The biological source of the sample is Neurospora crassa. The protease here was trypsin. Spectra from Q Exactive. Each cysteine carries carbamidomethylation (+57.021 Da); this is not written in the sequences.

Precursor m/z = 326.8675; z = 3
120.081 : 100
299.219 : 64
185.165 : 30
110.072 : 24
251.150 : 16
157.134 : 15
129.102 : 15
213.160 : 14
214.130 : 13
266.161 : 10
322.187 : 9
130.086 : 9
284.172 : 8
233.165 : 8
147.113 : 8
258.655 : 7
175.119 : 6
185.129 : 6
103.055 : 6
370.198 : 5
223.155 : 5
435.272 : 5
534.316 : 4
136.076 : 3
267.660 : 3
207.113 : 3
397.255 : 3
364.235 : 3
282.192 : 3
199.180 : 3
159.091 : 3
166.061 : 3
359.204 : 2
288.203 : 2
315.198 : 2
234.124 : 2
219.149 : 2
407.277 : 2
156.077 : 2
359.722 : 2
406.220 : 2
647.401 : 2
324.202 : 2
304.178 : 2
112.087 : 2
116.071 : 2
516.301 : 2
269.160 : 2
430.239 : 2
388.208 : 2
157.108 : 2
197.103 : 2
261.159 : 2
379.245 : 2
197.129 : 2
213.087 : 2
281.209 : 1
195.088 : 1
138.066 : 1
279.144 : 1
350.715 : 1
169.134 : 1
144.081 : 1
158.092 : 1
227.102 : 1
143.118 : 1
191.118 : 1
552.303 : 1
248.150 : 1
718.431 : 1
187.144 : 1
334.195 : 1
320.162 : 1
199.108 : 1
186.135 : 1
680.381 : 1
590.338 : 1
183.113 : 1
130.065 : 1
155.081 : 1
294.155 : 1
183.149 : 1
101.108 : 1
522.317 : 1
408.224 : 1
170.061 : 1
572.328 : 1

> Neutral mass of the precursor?
That works out to 977.581 Da: (m/z − 1.00728) × 3.

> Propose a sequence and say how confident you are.
FLALHIHK (prob. 99%)

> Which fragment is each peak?
y1: 147.11
y2: 284.17
y3: 397.26
y4: 534.32
y4++: 267.66
y5: 647.40
y5++: 324.20
y6: 718.43
y6++: 359.72
b2: 261.16
y1-H2O: 129.10
y1-NH3: 130.09
y2-H2O: 266.16
y3-H2O: 379.25
y4-H2O: 516.30
a2: 233.17
internal-ALH: 322.19
internal-LHI: 364.24
internal-HIH: 388.21
internal-LALH: 435.27
imm K: 101.11
imm H: 110.07
imm F: 120.08

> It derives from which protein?
NAD dependent epimerase/dehydratase (NCU07468, Q7SD38), residues 19 to 26.

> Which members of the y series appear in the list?
y1, y2, y3, y4, y5 and y6.